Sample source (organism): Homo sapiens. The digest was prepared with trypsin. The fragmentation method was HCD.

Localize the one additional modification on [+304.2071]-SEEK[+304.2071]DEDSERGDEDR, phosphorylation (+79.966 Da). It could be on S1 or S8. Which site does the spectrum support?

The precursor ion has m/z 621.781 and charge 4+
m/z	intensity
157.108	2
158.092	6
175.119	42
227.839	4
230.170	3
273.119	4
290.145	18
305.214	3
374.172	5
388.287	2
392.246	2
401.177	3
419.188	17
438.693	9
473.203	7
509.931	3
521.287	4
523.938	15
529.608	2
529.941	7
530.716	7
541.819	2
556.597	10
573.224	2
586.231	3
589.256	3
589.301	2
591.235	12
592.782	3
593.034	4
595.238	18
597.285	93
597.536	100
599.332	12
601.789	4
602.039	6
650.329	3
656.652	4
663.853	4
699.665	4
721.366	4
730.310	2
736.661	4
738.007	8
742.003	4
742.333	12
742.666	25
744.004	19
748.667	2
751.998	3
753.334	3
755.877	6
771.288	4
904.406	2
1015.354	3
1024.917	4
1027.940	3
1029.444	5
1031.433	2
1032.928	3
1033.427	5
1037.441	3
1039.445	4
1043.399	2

The site of modification is S8; the peptide is [+304.2071]-SEEK[+304.2071]DEDS[+79.9663]ERGDEDR. When tested against b2 at 521.287, b5 2+ at 599.332 and b7 2+ at 721.366, the placement at S8 holds and the placement at S1 does not.

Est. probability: 0.99
Annotated peaks: 175.119: y1; 290.145: y2; 419.188: y3; 591.235: y5; 374.172: y6 2+; 438.693: y7 2+; 392.246: b1; 521.287: b2; 650.329: b3; 541.819: b4 2+; 599.332: b5 2+; 663.853: b6 2+; 721.366: b7 2+; 157.108: y1-H2O; 158.092: y1-NH3; 273.119: y2-NH3; 401.177: y3-H2O; 573.224: y5-H2O; 730.310: y6-NH3; 473.203: y8-H3PO4 2+; 530.716: y9-H3PO4 2+; 595.238: y10-H3PO4 2+; 755.877: b8-H3PO4 2+; 597.285: parent-H3PO4 4+; 305.214: whole tag; 597.536: parent-H3PO4 4+ isotope